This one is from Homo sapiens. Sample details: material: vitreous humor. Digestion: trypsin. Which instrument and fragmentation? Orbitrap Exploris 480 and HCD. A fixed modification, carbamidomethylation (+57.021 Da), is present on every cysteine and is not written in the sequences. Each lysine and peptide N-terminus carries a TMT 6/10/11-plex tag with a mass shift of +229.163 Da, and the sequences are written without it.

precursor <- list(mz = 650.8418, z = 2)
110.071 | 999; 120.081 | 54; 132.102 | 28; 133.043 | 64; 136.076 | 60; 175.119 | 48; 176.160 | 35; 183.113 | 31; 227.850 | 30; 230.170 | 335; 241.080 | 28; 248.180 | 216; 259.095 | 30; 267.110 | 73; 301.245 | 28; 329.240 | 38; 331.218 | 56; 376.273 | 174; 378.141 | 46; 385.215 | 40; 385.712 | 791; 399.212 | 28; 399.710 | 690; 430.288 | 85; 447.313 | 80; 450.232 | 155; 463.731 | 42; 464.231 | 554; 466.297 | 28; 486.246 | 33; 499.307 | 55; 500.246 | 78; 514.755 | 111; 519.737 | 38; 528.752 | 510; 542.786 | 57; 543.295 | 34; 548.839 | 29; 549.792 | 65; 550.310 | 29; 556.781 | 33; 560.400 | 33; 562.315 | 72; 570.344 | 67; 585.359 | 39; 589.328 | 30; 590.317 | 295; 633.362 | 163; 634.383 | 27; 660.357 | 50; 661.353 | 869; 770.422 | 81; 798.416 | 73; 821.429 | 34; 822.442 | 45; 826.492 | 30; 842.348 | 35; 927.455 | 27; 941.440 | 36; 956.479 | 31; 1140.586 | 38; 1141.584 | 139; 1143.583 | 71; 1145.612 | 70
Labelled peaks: 132.10: y1 +L, 331.22: b1 +T, 430.29: b2 +V, 590.32: b3 +C, 661.35: b4 +A, 798.42: b5 +H, 399.71: b5^2+, 927.46: b6 +E, 464.23: b6^2+, 528.75: b7^2+ +E, 633.36: a4, 770.42: a5, 267.11: int(HE), 110.07: imm. H, 133.04: imm. C(cam), 230.17: tag ion
Likeliest peptide: TVCAHEELL
Reliability: 0.99
Modifications: only the fixed ones
Formula: C53[13C]4H94N13[15N]O18S
Theoretical neutral mass: 1299.6696 Da
Matched intensity: 59%
Bond coverage: 8 of 8
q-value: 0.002
Protein: Microfibrillar-associated protein 2 (MFAP2, P55001)
Protein positions: 140-148
Observed mass: 1299.669 Da
Cleavage: one end was not made by the enzyme
Residues the ladder does not order: none